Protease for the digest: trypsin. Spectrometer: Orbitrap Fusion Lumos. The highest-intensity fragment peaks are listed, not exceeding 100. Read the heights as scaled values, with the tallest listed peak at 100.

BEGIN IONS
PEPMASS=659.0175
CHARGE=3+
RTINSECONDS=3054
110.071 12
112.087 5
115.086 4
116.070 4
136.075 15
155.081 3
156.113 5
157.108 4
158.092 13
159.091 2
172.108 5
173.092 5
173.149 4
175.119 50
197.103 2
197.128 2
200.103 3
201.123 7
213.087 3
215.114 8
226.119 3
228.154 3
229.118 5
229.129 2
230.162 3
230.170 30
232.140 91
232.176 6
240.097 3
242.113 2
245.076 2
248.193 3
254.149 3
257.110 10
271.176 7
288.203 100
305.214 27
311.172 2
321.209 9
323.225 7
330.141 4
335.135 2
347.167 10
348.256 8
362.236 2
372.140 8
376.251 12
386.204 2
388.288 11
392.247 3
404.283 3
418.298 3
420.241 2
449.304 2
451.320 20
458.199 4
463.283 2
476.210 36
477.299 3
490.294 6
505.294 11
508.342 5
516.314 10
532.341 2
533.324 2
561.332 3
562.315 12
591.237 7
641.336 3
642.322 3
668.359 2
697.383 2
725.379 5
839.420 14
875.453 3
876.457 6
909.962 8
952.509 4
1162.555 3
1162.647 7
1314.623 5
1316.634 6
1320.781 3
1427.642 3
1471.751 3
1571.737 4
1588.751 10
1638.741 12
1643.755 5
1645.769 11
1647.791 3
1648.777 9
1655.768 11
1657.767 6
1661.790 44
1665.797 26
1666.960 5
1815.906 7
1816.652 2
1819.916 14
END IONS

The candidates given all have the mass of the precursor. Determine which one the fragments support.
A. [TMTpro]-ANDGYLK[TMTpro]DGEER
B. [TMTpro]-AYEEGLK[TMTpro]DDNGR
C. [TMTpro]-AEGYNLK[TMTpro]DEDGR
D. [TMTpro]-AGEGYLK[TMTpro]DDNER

Best fit: C
Matched b and y ions stand at 3 for A, 4 for B, 11 for C and 3 for D.

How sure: very high
Peaks accounted for:
- 112.087: imm. R-NH3
- 136.075: imm. Y
- 157.108: y1-H2O
- 158.092: y1-NH3
- 175.119: y1
- 215.114: y2-NH3
- 232.140: y2
- 305.214: intact tag
- 330.141: y3-NH3
- 335.135: internal GYN
- 347.167: y3
- 348.256: a1
- 376.251: b1
- 458.199: y4-H2O
- 476.210: y4
- 477.299: a2
- 505.294: b2
- 562.315: b3
- 591.237: y5
- 697.383: a4
- 725.379: b4
- 839.420: b5
- 952.509: b6